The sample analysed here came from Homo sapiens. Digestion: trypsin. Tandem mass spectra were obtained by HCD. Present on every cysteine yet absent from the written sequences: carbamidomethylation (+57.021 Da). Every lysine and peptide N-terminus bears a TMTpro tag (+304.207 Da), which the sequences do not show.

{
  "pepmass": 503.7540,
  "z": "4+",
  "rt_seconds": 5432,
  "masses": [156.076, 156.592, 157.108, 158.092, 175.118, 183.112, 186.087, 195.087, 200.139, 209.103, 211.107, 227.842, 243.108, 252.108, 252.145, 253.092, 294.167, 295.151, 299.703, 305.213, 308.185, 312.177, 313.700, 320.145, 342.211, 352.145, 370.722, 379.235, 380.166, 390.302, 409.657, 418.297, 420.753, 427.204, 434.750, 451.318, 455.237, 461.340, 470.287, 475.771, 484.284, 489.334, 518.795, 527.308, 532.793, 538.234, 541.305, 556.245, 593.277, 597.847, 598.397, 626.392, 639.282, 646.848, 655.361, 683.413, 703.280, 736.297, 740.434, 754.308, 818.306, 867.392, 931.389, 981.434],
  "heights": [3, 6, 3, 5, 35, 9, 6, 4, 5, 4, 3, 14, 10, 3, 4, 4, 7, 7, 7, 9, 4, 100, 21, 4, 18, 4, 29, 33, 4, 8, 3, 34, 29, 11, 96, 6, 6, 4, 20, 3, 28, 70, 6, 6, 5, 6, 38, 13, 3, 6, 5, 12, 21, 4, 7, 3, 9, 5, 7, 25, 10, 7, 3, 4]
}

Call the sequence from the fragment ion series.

Precursor record: m/z 503.7540 | charge 4+ | neutral mass 2010.987 Da.

y series, read from the C-terminus, beginning at water plus a proton (19.018):
y1 175.118: +156.100 = R
y2 312.177: +137.059 = H
y3 427.204: +115.027 = D
y4 556.245: +129.041 = E
y5 703.280: +147.035 = M(+15.99)
y6 818.306: +115.026 = D
y7 931.389: +113.083 = L/I
Final y -> MH+: 1080.61 = a gap (residues unknown)

The b series is read from the N-terminus and starts from a proton (1.007):
b1 418.297: +417.290 = L/I with the terminal +304.21
b2 489.334: +71.037 = A
b3 626.392: +137.058 = H
b4 683.413: +57.021 = G
b5 740.434: +57.021 = G

Given the precursor mass, the b ion at 740.434 and the y ion at 931.389 break bonds that are 341.18 apart: a gap (residues unknown)

Partial sequence: LAHGG(341.18 Da)LDM[Oxidation]EDHR. Read L as L or I.

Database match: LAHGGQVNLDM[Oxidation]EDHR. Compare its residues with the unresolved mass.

341.18: QVN, 341.170 by calculation
The peptide's calculated mass is 2010.987 Da.

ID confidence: almost certain
Explained peaks: y2^2+ 156.592 | y1-H2O 157.108 | y1-NH3 158.092 | y1 175.118 | y4^3+ 186.087 | int(HG) 195.087 | int(AH) 209.103 | int(GGQ) 243.108 | int(HGG) 252.108 | int(DH) 253.092 | y2-H2O 294.167 | y2-NH3 295.151 | whole tag 305.213 | y2 312.177 | b3^2+ 313.700 | y5-CH4SO^2+ 320.145 | b4^2+ 342.211 | y5^2+ 352.145 | b5^2+ 370.722 | int(HGGQ) 380.166 | a1 390.302 | y6^2+ 409.657 | b1 418.297 | y3 427.204 | b6^2+ 434.750 | a2 461.340 | b7-NH3^2+ 475.771 | b7^2+ 484.284 | b2 489.334 | b8-NH3^2+ 532.793 | y4-H2O 538.234 | b8^2+ 541.305 | y4 556.245 | b9^2+ 597.847 | a3 598.397 | b3 626.392 | y5-CH4SO 639.282 | b10-NH3^2+ 646.848 | b10^2+ 655.361 | b4 683.413 | y5 703.280 | b5 740.434 | y6-CH4SO 754.308 | y6 818.306 | y7-CH4SO 867.392 | y7 931.389 | y8-CH4SO 981.434